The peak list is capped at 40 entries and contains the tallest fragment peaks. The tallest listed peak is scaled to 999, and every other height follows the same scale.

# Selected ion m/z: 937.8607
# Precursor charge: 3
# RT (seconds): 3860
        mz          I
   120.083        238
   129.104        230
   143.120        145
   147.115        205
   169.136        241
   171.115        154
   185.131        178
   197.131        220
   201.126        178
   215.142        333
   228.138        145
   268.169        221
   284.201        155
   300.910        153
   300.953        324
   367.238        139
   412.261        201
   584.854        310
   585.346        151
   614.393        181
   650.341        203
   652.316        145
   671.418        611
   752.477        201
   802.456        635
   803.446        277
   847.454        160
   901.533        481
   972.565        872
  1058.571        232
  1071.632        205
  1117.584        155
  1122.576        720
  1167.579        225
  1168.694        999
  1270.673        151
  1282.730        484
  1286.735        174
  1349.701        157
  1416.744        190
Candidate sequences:
- FIKDEGQGLELSVINPVAVMGPVLSAK (0.90)
Theoretical neutral mass: 2810.5252 Da; Precursor mass error: +12.5 ppm; Explained intensity: 64%; Backbone bonds with an ion: 10 of 26; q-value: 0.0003; Protein: Nucleoside-diphosphate-sugar epimerase (C122C_1118, A0ABM9UZK0); Residues: 172-198; Species: Leuconostoc gasicomitatum
Assignments: F immonium at 120.083, y1-H2O at 129.104, int GL-CO at 143.120, y1 at 147.115, int PV-CO at 169.136, int GL at 171.115, int PV at 197.131, y2-NH3 at 201.126, int IN at 228.138, int PVA at 268.169, int PVAV at 367.238, y12 2+ at 584.854, y6 at 614.393, b12-H2O 2+ at 650.341, y7 at 671.418, y8 at 802.456, y9 at 901.533, y10 at 972.565, y11 at 1071.632, y12 at 1168.694, y13 at 1282.730, b13 at 1416.744
Looks chimeric with: AIVAGLNLPM(+15.99)LIEAYGGR/2 at m/z 937.53, with b2 at 185.131, b3 at 284.201, b5 at 412.261, y6 at 652.316, b8 at 752.477, y10 at 1122.576, y12 at 1349.701

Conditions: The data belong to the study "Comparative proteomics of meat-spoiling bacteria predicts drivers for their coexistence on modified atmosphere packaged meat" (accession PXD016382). The sample: material: bacterial cells; medium: meat simulation medium; time: exponential growth phase. Peptides were generated by digestion with trypsin. Tandem mass spectra were obtained on Q Exactive HF-X by means of HCD fragmentation.